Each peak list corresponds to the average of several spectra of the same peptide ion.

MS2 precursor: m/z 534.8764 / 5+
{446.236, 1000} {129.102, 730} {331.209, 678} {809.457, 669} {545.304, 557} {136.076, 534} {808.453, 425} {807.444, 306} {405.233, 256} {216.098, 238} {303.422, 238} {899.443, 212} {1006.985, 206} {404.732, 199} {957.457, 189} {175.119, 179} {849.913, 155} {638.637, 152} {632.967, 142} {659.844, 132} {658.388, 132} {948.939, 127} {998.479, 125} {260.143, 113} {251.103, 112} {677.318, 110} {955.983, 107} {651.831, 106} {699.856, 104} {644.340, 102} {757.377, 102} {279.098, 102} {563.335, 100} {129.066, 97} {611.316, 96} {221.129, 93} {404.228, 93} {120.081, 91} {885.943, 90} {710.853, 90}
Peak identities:
175.12: y1
331.21: y3
446.24: y4
545.30: y5
658.39: y6
216.10: b2
957.46: b17²⁺
638.64: b17³⁺
1006.99: b18²⁺
948.94: b17-NH3²⁺
251.10: internal YD-CO
279.10: internal YD
136.08: immonium Y
Best match: TNGQDVNMRGYDHRGVLVLVDGVR (fairly confident, 90%)
Calculated monoisotopic mass: 2669.3456 Da; Bond coverage: 7 of 23

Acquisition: Organism of origin: Escherichia coli. For these spectra the fragmentation method was HCD.